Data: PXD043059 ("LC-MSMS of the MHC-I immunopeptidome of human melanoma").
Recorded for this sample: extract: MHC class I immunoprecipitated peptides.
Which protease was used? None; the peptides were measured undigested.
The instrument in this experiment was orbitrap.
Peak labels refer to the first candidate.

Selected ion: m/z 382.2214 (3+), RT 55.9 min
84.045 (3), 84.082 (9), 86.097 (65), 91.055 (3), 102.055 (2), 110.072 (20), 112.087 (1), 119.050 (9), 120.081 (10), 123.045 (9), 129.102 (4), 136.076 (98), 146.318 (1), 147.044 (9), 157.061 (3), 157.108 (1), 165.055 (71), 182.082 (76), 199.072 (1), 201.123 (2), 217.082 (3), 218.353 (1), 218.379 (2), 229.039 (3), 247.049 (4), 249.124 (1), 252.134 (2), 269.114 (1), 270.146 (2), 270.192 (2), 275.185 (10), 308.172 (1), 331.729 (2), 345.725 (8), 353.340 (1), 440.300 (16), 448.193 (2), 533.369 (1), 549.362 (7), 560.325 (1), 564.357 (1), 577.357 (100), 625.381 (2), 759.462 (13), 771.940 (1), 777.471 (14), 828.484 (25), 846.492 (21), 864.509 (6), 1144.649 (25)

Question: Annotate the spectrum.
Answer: 86.097 = Imm-L/I, 110.072 = Imm-H, 112.087 = Imm-R-NH3, 136.076 = Imm-Y, 182.082 = y1, 201.123 = internal LS, 270.192 = b2, 308.172 = internal LGH, 345.725 = b6++, 440.300 = b4, 549.362 = a5, 560.325 = b5-NH3, 577.357 = b5, 759.462 = b7-H2O, 777.471 = b7, 846.492 = b8-H2O, 864.509 = b8, 1144.649 = parent

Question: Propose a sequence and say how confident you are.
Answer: RILGHLSSVY
Assignment confidence: 99%

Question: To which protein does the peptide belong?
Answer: Bromodomain and WD repeat-containing protein 3 (BRWD3, Q6RI45), residues 175 to 184 (not unique: other genes encoding it, 1).

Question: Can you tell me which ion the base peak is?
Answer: Identity of m/z 577.357: b5 - the first 5 residues (RILGH), charge 1+.

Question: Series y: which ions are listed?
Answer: y1.